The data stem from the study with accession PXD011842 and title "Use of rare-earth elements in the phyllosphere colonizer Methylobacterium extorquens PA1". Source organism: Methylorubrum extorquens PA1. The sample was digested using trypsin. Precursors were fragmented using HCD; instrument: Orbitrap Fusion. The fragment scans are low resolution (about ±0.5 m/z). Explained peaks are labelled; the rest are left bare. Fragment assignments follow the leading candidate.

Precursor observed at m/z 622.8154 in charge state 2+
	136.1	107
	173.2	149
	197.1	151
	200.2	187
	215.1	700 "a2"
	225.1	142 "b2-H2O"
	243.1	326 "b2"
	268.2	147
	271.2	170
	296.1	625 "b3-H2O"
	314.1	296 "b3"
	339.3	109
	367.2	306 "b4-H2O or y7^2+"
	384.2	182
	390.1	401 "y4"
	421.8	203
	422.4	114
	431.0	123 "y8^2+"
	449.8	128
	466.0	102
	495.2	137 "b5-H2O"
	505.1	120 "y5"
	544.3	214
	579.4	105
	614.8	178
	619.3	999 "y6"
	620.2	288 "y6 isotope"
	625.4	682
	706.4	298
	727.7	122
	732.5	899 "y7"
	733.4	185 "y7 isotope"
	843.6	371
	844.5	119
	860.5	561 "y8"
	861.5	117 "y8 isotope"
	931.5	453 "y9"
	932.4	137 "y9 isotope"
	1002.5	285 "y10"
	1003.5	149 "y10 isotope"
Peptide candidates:
  ELAAQINDSGAR [99%]
Monoisotopic mass: 1243.6157 Da
Precursor mass error: +0.5 ppm
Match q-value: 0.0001
Precursor neutral mass: 1243.616 Da